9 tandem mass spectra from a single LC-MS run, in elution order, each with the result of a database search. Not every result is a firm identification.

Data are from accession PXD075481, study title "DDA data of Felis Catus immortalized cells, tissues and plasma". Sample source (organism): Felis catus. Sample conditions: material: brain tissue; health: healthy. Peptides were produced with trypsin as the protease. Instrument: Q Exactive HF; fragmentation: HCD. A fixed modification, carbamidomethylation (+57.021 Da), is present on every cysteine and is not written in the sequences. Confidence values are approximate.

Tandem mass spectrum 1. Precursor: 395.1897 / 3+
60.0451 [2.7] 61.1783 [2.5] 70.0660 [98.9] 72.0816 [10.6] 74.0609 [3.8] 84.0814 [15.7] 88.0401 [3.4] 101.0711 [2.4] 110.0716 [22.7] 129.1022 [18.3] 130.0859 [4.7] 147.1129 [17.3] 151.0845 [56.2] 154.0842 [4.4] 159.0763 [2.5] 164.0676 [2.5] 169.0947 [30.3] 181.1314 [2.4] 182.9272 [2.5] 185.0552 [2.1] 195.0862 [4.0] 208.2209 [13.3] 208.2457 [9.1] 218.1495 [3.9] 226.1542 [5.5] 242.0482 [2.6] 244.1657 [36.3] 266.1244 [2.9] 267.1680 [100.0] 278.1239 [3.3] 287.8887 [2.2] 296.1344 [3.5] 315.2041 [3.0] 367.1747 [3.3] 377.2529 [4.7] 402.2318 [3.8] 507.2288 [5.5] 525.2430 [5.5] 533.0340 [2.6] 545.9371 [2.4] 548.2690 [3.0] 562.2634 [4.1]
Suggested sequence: TGHTAGPCSAPK
Assignment confidence: 99%
Formula: C48H78N16O17S
Error: +1.8 ppm
Matched intensity: 50%
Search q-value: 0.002
Peak annotations: 60.0451 is imm(S), 70.0660 is imm(P), 74.0609 is y1 2+, 84.0814 is imm(K-NH3), 110.0716 is imm(H), 129.1022 is y1-H2O, 130.0859 is y1-NH3, 147.1129 is y1, 159.0763 is b2, 195.0862 is internal-GH, 226.1542 is y2-H2O, 244.1657 is y2, 278.1239 is b3-H2O, 296.1344 is b3, 315.2041 is y3, 367.1747 is internal-GHTA, 402.2318 is y4, 507.2288 is b6-H2O, 525.2430 is b6, 562.2634 is y5

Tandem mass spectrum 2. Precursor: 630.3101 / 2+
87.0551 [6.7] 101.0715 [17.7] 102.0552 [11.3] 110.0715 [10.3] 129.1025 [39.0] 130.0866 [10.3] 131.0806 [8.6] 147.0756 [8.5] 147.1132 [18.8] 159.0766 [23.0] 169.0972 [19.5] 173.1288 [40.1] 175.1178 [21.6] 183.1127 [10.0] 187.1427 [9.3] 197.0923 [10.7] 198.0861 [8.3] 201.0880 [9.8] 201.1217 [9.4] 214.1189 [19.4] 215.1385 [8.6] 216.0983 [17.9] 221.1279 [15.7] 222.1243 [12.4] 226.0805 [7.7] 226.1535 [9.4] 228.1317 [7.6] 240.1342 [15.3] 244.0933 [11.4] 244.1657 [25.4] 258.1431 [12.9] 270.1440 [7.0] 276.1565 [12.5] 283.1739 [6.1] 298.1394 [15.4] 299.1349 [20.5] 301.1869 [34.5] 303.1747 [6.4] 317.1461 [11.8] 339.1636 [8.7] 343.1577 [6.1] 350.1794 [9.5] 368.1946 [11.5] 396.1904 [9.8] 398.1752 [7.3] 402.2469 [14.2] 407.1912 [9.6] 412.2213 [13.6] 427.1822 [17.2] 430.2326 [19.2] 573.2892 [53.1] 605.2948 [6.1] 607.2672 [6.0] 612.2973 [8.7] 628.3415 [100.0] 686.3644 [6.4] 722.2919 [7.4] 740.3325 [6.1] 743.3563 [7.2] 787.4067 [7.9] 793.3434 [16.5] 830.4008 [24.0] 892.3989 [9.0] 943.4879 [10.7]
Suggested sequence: TGGTLSDPEVQR
Assignment confidence: 98%
Formula: C51H86N16O21
Error: -7.7 ppm
Matched intensity: 35%
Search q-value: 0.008
Peak annotations: 101.0715 is imm(Q), 102.0552 is imm(E), 131.0806 is a2, 159.0766 is b2, 175.1178 is y1, 198.0861 is b3-H2O, 216.0983 is b3, 299.1349 is b4-H2O, 303.1747 is y2, 317.1461 is b4, 402.2469 is y3, 407.1912 is y7-NH3 2+, 412.2213 is b5-H2O, 430.2326 is b5, 628.3415 is y5, 830.4008 is y7, 943.4879 is y8

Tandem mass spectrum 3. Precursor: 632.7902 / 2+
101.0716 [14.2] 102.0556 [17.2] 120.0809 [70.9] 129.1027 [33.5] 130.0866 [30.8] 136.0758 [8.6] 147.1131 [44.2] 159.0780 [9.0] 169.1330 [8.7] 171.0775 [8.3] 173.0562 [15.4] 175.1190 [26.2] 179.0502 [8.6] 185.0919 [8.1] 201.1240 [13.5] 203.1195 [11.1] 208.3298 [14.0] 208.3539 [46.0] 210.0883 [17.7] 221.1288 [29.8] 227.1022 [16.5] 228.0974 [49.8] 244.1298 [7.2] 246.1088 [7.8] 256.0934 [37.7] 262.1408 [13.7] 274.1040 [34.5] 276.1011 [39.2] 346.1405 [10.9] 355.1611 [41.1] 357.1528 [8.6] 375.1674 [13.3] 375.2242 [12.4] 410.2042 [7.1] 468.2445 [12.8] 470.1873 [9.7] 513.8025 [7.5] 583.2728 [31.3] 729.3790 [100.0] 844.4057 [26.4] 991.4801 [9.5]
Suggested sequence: DGTFDPEQLDK
Assignment confidence: 99%
Formula: C54H81N13O22
Error: +3.1 ppm
Matched intensity: 64%
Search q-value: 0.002
Peak annotations: 101.0716 is imm(Q), 102.0556 is imm(E), 120.0809 is imm(F), 129.1027 is y1-H2O, 130.0866 is y1-NH3, 147.1131 is y1, 159.0780 is internal-GT, 173.0562 is b2, 227.1022 is internal-PE, 244.1298 is y2-H2O, 246.1088 is a3, 256.0934 is b3-H2O, 262.1408 is y2, 274.1040 is b3, 355.1611 is internal-PEQ, 375.2242 is y3, 468.2445 is internal-PEQL, 470.1873 is internal-DPEQ, 583.2728 is internal-PEQLD, 729.3790 is y6, 844.4057 is y7, 991.4801 is y8

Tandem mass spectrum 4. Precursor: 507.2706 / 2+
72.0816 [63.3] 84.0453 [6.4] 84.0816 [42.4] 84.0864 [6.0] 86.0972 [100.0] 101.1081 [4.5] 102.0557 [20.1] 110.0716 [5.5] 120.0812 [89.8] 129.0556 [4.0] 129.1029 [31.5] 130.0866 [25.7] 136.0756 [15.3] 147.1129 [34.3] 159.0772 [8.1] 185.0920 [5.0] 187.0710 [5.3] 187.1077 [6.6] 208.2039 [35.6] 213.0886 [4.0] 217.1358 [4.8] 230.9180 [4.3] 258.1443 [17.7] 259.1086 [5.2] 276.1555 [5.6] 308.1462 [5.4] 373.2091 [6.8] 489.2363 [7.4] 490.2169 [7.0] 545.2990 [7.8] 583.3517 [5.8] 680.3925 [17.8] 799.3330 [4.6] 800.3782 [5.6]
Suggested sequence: DAFPPLPEK
Assignment confidence: 90%
Formula: C48H72N10O14
Error: +3.6 ppm
Matched intensity: 68%
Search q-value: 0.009
Peak annotations: 84.0453 is imm(E-H2O), 84.0816 is imm(K-NH3), 86.0972 is imm(L/I), 101.1081 is imm(K), 102.0557 is imm(E), 120.0812 is imm(F), 129.1029 is y1-H2O, 130.0866 is y1-NH3, 147.1129 is y1, 159.0772 is a2, 187.0710 is b2, 258.1443 is y2-H2O, 276.1555 is y2, 373.2091 is y3, 583.3517 is y5, 680.3925 is y6

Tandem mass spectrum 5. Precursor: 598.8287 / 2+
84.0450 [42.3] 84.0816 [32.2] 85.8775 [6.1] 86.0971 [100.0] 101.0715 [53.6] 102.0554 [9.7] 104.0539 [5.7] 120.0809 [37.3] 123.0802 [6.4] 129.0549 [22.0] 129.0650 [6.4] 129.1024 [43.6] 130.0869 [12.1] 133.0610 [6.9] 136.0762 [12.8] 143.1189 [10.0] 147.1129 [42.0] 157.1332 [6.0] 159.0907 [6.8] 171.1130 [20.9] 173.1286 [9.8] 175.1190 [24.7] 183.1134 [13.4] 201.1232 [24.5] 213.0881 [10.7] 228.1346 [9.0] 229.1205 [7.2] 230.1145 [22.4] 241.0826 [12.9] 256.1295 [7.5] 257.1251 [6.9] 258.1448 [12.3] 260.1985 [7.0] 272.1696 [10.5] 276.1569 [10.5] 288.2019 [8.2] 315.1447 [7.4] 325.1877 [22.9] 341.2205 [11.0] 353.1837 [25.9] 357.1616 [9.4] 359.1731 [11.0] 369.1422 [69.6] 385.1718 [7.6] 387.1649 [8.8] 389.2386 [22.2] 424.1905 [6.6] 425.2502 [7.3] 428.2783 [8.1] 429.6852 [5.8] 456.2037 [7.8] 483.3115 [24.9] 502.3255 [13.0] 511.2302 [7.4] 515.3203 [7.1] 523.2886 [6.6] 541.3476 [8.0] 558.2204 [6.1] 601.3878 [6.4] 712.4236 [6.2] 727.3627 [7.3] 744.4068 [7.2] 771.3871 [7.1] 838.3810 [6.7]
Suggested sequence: (pyro)-QEQVQVLIEK
Assignment confidence: 95%
Formula: C53H89N13O18
Error: -1.7 ppm
Matched intensity: 50%
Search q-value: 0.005
Peak annotations: 84.0450 is a1, 84.0816 is imm(K-NH3), 86.0971 is imm(L/I), 101.0715 is imm(Q), 102.0554 is imm(E), 129.1024 is y1-H2O, 130.0869 is y1-NH3, 147.1129 is y1, 213.0881 is a2, 241.0826 is b2, 258.1448 is y2-H2O, 276.1569 is y2, 341.2205 is internal-QVL, 369.1422 is b3, 389.2386 is y3, 502.3255 is y4, 601.3878 is y5, 712.4236 is y6-NH3

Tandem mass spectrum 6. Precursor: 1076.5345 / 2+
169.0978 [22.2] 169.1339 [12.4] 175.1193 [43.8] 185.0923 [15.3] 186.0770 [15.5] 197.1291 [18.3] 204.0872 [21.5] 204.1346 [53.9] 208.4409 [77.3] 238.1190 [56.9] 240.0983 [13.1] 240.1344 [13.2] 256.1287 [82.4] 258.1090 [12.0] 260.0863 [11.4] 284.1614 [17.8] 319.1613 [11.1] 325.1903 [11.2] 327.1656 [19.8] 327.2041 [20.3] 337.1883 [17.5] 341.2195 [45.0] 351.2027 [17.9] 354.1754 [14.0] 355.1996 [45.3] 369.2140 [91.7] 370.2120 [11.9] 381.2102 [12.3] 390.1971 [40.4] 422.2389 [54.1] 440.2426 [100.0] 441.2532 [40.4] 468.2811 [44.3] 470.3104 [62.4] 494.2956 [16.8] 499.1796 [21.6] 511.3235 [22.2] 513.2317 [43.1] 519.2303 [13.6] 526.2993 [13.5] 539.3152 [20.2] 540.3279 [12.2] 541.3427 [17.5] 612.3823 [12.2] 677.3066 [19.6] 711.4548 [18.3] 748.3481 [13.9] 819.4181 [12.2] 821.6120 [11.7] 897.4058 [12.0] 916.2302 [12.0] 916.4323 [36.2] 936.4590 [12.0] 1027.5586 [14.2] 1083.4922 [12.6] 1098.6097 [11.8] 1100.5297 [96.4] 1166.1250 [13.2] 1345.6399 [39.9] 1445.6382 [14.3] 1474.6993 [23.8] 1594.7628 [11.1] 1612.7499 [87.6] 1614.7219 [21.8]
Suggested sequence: unassigned
Part of the spectrum fits: EQSGDYECSASNDVAAPVVR, 2+, precursor 1077.48. Ions: 175.1193 is y1, 258.1090 is b2, 470.3104 is y4, 541.3427 is y5, 612.3823 is y6, 711.4548 is y7, 1027.5586 is y10, 1474.6993 is y14

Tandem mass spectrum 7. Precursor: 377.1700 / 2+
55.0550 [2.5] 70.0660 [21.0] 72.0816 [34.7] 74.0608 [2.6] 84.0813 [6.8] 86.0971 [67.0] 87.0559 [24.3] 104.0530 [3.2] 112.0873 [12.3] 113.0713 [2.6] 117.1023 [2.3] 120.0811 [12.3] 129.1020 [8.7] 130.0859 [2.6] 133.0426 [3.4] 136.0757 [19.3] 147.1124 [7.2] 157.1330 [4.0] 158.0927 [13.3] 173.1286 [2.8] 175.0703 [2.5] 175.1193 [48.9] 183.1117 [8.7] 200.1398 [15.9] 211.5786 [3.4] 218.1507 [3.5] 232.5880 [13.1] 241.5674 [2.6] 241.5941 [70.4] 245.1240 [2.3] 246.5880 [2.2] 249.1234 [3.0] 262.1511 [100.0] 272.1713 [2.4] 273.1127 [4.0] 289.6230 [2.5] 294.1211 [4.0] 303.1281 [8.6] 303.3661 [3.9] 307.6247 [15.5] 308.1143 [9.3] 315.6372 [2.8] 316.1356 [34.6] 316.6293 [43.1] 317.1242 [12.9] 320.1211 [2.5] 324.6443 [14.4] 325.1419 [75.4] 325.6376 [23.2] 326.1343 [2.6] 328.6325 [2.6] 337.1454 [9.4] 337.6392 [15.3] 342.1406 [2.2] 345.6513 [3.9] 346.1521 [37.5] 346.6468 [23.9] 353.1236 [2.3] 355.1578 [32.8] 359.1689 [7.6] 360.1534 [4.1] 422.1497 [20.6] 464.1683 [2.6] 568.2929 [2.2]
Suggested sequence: unassigned

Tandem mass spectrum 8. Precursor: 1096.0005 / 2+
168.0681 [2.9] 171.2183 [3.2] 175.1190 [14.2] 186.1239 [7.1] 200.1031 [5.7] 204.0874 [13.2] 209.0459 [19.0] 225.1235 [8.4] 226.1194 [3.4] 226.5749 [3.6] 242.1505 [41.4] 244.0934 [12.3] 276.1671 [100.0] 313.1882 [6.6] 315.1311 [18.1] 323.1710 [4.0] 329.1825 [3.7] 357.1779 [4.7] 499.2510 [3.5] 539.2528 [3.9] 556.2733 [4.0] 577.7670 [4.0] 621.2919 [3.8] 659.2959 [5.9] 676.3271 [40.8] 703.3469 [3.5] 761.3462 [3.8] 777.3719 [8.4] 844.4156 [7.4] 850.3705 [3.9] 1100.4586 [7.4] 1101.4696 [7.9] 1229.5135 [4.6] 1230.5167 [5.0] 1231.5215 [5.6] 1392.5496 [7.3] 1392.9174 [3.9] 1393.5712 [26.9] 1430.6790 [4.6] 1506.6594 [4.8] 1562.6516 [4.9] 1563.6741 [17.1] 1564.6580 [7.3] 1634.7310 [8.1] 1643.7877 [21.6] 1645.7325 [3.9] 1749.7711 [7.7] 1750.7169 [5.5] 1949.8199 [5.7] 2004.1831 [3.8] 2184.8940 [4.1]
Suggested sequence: unknown
Part of the spectrum fits: LQAQDAGIYECYTPSTDTR, 2+, precursor 1094.99. Ions: 175.1190 is y1, 242.1505 is b2, 276.1671 is y2, 313.1882 is b3, 556.2733 is b5, 676.3271 is y6, 777.3719 is y7, 1229.5135 is y10

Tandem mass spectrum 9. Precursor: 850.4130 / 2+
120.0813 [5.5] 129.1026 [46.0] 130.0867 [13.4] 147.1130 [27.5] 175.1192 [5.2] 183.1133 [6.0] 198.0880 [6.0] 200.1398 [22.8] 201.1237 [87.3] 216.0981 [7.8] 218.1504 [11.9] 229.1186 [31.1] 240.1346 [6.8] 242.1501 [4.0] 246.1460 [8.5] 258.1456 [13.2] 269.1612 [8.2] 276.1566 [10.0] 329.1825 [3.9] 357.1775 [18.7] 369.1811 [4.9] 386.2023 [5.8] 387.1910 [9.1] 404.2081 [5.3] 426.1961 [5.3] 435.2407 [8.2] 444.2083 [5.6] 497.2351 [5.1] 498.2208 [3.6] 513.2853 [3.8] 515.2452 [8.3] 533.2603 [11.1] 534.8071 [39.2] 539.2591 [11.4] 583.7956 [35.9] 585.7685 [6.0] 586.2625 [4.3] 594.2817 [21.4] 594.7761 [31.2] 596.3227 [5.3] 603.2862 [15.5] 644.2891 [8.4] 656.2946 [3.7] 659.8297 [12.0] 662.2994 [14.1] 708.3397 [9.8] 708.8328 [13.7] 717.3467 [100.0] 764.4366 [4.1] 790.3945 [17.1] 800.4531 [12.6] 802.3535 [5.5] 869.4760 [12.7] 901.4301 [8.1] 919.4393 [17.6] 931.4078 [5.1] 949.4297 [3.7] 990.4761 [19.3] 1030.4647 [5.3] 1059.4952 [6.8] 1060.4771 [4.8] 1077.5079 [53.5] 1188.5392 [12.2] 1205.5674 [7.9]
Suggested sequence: no peptide assigned